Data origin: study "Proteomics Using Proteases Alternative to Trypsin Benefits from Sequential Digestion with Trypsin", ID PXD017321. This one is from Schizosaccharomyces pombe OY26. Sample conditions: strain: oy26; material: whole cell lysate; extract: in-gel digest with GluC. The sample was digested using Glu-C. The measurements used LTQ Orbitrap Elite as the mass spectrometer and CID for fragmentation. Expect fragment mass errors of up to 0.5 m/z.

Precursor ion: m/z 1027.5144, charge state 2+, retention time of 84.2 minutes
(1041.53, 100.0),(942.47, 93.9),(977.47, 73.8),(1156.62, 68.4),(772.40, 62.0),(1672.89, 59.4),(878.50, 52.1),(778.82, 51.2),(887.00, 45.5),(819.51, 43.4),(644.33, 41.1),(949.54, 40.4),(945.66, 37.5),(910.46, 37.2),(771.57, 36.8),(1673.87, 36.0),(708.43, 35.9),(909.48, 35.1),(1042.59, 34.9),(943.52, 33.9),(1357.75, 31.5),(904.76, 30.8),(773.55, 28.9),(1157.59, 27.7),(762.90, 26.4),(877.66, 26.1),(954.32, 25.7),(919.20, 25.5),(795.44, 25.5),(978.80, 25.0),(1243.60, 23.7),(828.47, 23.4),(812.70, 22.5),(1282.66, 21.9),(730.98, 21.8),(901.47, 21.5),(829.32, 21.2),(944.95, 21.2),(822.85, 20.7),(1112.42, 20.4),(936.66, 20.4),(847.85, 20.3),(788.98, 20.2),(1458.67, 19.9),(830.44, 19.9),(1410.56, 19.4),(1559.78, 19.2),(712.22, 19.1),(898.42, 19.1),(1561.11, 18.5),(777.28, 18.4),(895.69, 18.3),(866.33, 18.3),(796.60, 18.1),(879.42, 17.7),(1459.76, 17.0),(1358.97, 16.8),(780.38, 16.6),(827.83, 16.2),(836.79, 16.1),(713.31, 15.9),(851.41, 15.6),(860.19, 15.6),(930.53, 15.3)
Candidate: VM[Oxidation]RQIQGLVDSNTTLYAE 99%
Modifications: oxidation on M2 | Molecular formula: C87H144N24O31S | Error: -0.4 ppm | Intensity explained: 43% | Backbone bonds with an ion: 11 of 17 | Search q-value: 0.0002
Interpreted peaks:
(1041.53, 100.0) (b9),(942.47, 93.9) (b8),(977.47, 73.8) (?),(1156.62, 68.4) (b10),(772.40, 62.0) (b6),(1672.89, 59.4) (b15),(878.50, 52.1) (?),(778.82, 51.2) (?),(887.00, 45.5) (?),(819.51, 43.4) (?),(644.33, 41.1) (b5),(949.54, 40.4) (?),(945.66, 37.5) (?),(910.46, 37.2) (?),(771.57, 36.8) (?),(1673.87, 36.0) (b15 isotope),(708.43, 35.9) (?),(909.48, 35.1) (?),(1042.59, 34.9) (b9 isotope),(943.52, 33.9) (b8 isotope),(1357.75, 31.5) (b12),(904.76, 30.8) (y16++),(773.55, 28.9) (b6 isotope),(1157.59, 27.7) (b10 isotope),(762.90, 26.4) (?),(877.66, 26.1) (?),(954.32, 25.7) (?),(919.20, 25.5) (?),(795.44, 25.5) (?),(978.80, 25.0) (?),(1243.60, 23.7) (b11),(828.47, 23.4) (?),(812.70, 22.5) (?),(1282.66, 21.9) (y12),(730.98, 21.8) (?),(901.47, 21.5) (?),(829.32, 21.2) (?),(944.95, 21.2) (?),(822.85, 20.7) (?),(1112.42, 20.4) (y10),(936.66, 20.4) (?),(847.85, 20.3) (?),(788.98, 20.2) (?),(1458.67, 19.9) (b13),(830.44, 19.9) (?),(1410.56, 19.4) (y13),(1559.78, 19.2) (b14),(712.22, 19.1) (?),(898.42, 19.1) (y8),(1561.11, 18.5) (?),(777.28, 18.4) (?),(895.69, 18.3) (?),(866.33, 18.3) (?),(796.60, 18.1) (?),(879.42, 17.7) (?),(1459.76, 17.0) (b13 isotope),(1358.97, 16.8) (?),(780.38, 16.6) (b14++),(827.83, 16.2) (?),(836.79, 16.1) (?),(713.31, 15.9) (?),(851.41, 15.6) (?),(860.19, 15.6) (?),(930.53, 15.3) (?)